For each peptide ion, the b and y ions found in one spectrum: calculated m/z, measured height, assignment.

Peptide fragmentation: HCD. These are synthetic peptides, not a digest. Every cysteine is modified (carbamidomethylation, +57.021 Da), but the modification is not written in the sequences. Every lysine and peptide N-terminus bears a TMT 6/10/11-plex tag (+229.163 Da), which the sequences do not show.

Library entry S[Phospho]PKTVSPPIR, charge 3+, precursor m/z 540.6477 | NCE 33
mz 612.39 abund 100 <y9++>
mz 397.17 abund 39 <b1+>
mz 175.12 abund 21 <y1+>
mz 482.31 abund 9 <y4+>
mz 569.34 abund 8 <y5+>
mz 569.82 abund 8 <b6++>
mz 426.24 abund 7 <b3++>
mz 526.30 abund 6 <b5++>
mz 668.41 abund 6 <y6+>
mz 723.41 abund 5 <b9++>
mz 666.87 abund 2 <b8++>
mz 769.46 abund 2 <y7+>
mz 563.86 abund 1 <y8++>

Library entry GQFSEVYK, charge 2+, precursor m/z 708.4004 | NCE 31
mz 539.34 abund 100 <y2+>
mz 778.39 abund 98 <b5+>
mz 877.46 abund 92 <b6+>
mz 376.28 abund 91 <y1+>
mz 415.25 abund 81 <b2+>
mz 638.41 abund 77 <y3+>
mz 854.48 abund 67 <y5+>
mz 1001.55 abund 55 <y6+>
mz 1040.53 abund 54 <b7+>
mz 562.32 abund 52 <b3+>
mz 287.19 abund 40 <b1+>
mz 649.35 abund 35 <b4+>
mz 767.45 abund 35 <y4+>
mz 1129.61 abund 19 <y7+>

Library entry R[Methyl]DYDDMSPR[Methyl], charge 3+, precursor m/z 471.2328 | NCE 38
mz 454.72 abund 100 <b5++>
mz 397.21 abund 61 <b4++>
mz 504.26 abund 61 <y4+>
mz 258.16 abund 58 <b2++>
mz 373.22 abund 44 <y3+>
mz 189.13 abund 42 <y1+>
mz 619.29 abund 39 <y5+>
mz 286.19 abund 35 <y2+>
mz 563.76 abund 16 <b7++>
mz 734.31 abund 13 <y6+>
mz 520.24 abund 9 <b6++>
mz 897.38 abund 9 <y7+>
mz 200.65 abund 8 <b1++>
mz 908.43 abund 7 <b5+>
mz 339.69 abund 4 <b3++>
mz 1012.40 abund 3 <y8+>

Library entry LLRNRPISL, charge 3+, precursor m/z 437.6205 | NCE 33
mz 219.13 abund 100 <y2+>
mz 132.10 abund 75 <y1+>
mz 306.72 abund 50 <b3++>
mz 343.25 abund 42 <b1+>
mz 441.80 abund 39 <b5++>
mz 699.41 abund 28 <y6+>
mz 456.34 abund 22 <b2+>
mz 490.32 abund 22 <b6++>
mz 363.74 abund 17 <b4++>
mz 429.27 abund 14 <y4+>
mz 484.80 abund 11 <y8++>
mz 585.37 abund 11 <y5+>
mz 546.86 abund 8 <b7++>
mz 590.38 abund 6 <b8++>
mz 332.22 abund 3 <y3+>

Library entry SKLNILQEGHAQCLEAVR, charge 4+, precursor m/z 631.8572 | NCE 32
mz 721.44 abund 100 <b9++>
mz 526.98 abund 65 <b10+++>
mz 692.93 abund 60 <b8++>
mz 946.48 abund 54 <y8+>
mz 875.44 abund 49 <y7+>
mz 747.38 abund 41 <y6+>
mz 628.41 abund 38 <b7++>
mz 550.66 abund 37 <b11+++>
mz 564.38 abund 37 <b6++>
mz 593.35 abund 36 <b12+++>
mz 507.84 abund 31 <b5++>
mz 570.78 abund 31 <y10++>
mz 727.40 abund 25 <b15+++>
mz 175.12 abund 23 <y1+>
mz 542.27 abund 19 <y9++>
mz 587.35 abund 19 <y5+>
mz 451.30 abund 18 <b4++>
mz 646.69 abund 18 <b13+++>
mz 751.08 abund 15 <b16+++>
mz 345.22 abund 14 <y3+>
mz 474.27 abund 14 <y4+>
mz 789.97 abund 11 <b10++>
mz 684.39 abund 8 <b14+++>
mz 825.49 abund 6 <b11++>
mz 755.88 abund 5 <y13++>
mz 784.10 abund 5 <b17+++>
mz 394.28 abund 4 <b3++>
mz 1083.54 abund 4 <y9+>
mz 1140.56 abund 4 <y10+>
mz 337.73 abund 3 <b2++>
mz 473.74 abund 3 <y8++>
mz 635.30 abund 3 <y11++>
mz 889.52 abund 3 <b12++>
mz 1269.60 abund 3 <y11+>
mz 274.19 abund 2 <y2+>
mz 699.33 abund 2 <y12++>
mz 812.42 abund 2 <y14++>
mz 1014.67 abund 2 <b5+>
mz 1127.76 abund 2 <b6+>
mz 1397.66 abund 2 <y12+>
mz 438.22 abund 1 <y7++>
mz 1126.12 abund 1 <b16++>

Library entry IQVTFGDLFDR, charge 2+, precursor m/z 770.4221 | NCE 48
mz 175.12 abund 100 <y1+>
mz 471.31 abund 65 <b2+>
mz 343.25 abund 55 <b1+>
mz 550.30 abund 47 <y4+>
mz 570.38 abund 19 <b3+>
mz 671.43 abund 13 <b4+>
mz 990.55 abund 13 <b7+>
mz 290.15 abund 8 <y2+>
mz 437.21 abund 6 <y3+>
mz 665.33 abund 3 <y5+>
mz 722.35 abund 3 <y6+>
mz 869.42 abund 3 <y7+>
mz 970.46 abund 3 <y8+>
mz 818.50 abund 2 <b5+>
mz 875.52 abund 2 <b6+>
mz 1069.53 abund 2 <y9+>
mz 1197.59 abund 1 <y10+>

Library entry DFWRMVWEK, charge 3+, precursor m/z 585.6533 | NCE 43
mz 376.28 abund 100 <y1+>
mz 691.40 abund 85 <y3+>
mz 505.32 abund 84 <y2+>
mz 345.20 abund 75 <b1+>
mz 492.27 abund 71 <b2+>
mz 705.88 abund 42 <y8++>
mz 417.73 abund 38 <b4++>
mz 790.47 abund 28 <y4+>
mz 678.34 abund 23 <b3+>
mz 921.51 abund 21 <y5+>
mz 346.20 abund 10 <y3++>
mz 690.34 abund 10 <b8++>
mz 625.82 abund 9 <b7++>
mz 483.25 abund 8 <b5++>
mz 532.78 abund 7 <b6++>
mz 632.35 abund 5 <y7++>
mz 965.49 abund 3 <b5+>

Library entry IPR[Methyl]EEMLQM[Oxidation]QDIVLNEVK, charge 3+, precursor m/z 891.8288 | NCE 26
mz 921.99 abund 100 <b13++>
mz 872.45 abund 83 <b12++>
mz 815.91 abund 76 <b11++>
mz 831.51 abund 64 <y5+>
mz 718.43 abund 57 <y4+>
mz 978.53 abund 44 <b14++>
mz 930.58 abund 42 <y6+>
mz 376.28 abund 29 <y1+>
mz 475.34 abund 27 <y2+>
mz 1100.07 abund 26 <b16++>
mz 620.85 abund 18 <b8++>
mz 343.25 abund 16 <b1+>
mz 1149.61 abund 16 <b17++>
mz 604.39 abund 15 <y3+>
mz 758.40 abund 15 <b10++>
mz 1043.67 abund 15 <y7+>
mz 1035.55 abund 13 <b15++>
mz 1166.12 abund 12 <y17++>
mz 694.37 abund 10 <b9++>
mz 1240.69 abund 9 <b8+>
mz 1158.69 abund 8 <y8+>
mz 434.76 abund 7 <b5++>

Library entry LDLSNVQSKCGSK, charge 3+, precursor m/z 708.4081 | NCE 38
mz 458.28 abund 100 <b2+>
mz 376.28 abund 41 <y1+>
mz 772.44 abund 35 <b5+>
mz 343.25 abund 34 <b1+>
mz 680.36 abund 28 <y4+>
mz 520.33 abund 27 <y3+>
mz 571.37 abund 22 <b3+>
mz 658.40 abund 18 <b4+>
mz 833.47 abund 17 <y11++>
mz 626.86 abund 13 <y7++>
mz 562.83 abund 12 <y6++>
mz 676.39 abund 12 <y8++>
mz 871.51 abund 12 <b6+>
mz 463.31 abund 11 <y2+>
mz 519.31 abund 11 <y5++>
mz 776.93 abund 10 <y10++>
mz 890.98 abund 10 <y12++>
mz 999.57 abund 10 <b7+>
mz 733.41 abund 8 <y9++>
mz 1124.65 abund 7 <y6+>
mz 722.43 abund 6 <b9++>
mz 1037.62 abund 5 <y5+>
mz 1252.71 abund 5 <y7+>
mz 802.45 abund 4 <b10++>
mz 874.47 abund 3 <b12++>
mz 1086.60 abund 3 <b8+>

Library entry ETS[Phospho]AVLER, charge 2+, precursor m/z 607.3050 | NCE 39
mz 175.12 abund 100 <y1+>
mz 359.21 abund 29 <b1+>
mz 587.35 abund 21 <y5+>
mz 417.25 abund 20 <y3+>
mz 460.26 abund 11 <b2+>
mz 304.16 abund 10 <y2+>
mz 797.36 abund 10 <b5+>
mz 516.31 abund 7 <y4+>
mz 910.45 abund 2 <b6+>

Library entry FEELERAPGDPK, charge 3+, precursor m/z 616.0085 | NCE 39
mz 473.33 abund 100 <y2+>
mz 687.35 abund 89 <b10++>
mz 517.28 abund 16 <b6++>
mz 635.32 abund 12 <b3+>
mz 376.28 abund 8 <y1+>
mz 742.43 abund 7 <y5+>
mz 748.41 abund 7 <b4+>
mz 506.28 abund 6 <b2+>
mz 485.29 abund 5 <y7++>
mz 877.45 abund 5 <b5+>
mz 371.72 abund 4 <y5++>
mz 377.24 abund 4 <b1+>
mz 552.80 abund 3 <b7++>
mz 606.35 abund 3 <y9++>
mz 588.36 abund 2 <y3+>
mz 645.38 abund 2 <y4+>
mz 670.87 abund 2 <y10++>
mz 735.39 abund 2 <y11++>
mz 813.47 abund 2 <y6+>
mz 237.17 abund 1 <y2++>
mz 629.84 abund 1 <b9++>
mz 1373.69 abund 1 <b10+>

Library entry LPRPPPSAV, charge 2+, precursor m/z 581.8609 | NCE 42
mz 343.25 abund 100 <b1+>
mz 567.31 abund 90 <y6+>
mz 470.26 abund 74 <y5+>
mz 820.47 abund 66 <y8+>
mz 373.21 abund 19 <y4+>
mz 596.41 abund 14 <b3+>
mz 487.80 abund 12 <b7++>
mz 395.76 abund 10 <b5++>
mz 118.09 abund 8 <y1+>
mz 189.12 abund 8 <y2+>
mz 444.29 abund 8 <b6++>
mz 347.23 abund 7 <b4++>
mz 523.32 abund 7 <b8++>
mz 723.41 abund 3 <y7+>
mz 974.60 abund 3 <b7+>
mz 276.16 abund 1 <y3+>